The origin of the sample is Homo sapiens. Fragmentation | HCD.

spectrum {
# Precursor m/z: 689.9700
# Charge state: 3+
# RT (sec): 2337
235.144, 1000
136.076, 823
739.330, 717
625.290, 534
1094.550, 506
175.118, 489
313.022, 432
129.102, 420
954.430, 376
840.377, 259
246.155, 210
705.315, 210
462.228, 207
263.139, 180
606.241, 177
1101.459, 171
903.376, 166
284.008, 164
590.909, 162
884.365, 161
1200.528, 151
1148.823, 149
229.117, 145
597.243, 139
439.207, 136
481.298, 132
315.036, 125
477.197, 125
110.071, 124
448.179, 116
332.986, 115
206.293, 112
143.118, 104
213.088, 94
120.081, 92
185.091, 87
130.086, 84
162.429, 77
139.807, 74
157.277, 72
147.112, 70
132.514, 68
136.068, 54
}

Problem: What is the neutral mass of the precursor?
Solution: Multiplying (m/z − 1.00728) by 3 gives a neutral mass of 2066.888 Da.

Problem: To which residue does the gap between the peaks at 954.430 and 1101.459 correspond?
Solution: Spacing 147.029 -> methionine (M) with oxidation, residue mass 147.035.

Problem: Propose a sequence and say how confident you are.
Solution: YVPSYEEVM(ox)NTNYSEAR (99%)

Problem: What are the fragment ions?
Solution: [(175.12, "y1"), (246.16, "y2"), (462.23, "y4"), (625.29, "y5"), (840.38, "y7"), (954.43, "y8"), (1101.46, "y9"), (1200.53, "y10"), (903.38, "y15²⁺"), (263.14, "b2"), (739.33, "b6"), (235.14, "a2"), (185.09, "internal-PS"), (229.12, "internal-EV"), (477.20, "internal-PSYE"), (606.24, "internal-PSYEE"), (136.08, "immonium Y")]

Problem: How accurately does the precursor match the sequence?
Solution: That is an error of -0.5 ppm, since the calculated m/z is 689.9703.

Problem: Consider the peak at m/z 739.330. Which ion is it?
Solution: Assignment for m/z 739.330: b6, i.e. the first 6 residues (YVPSYE), charge 1+.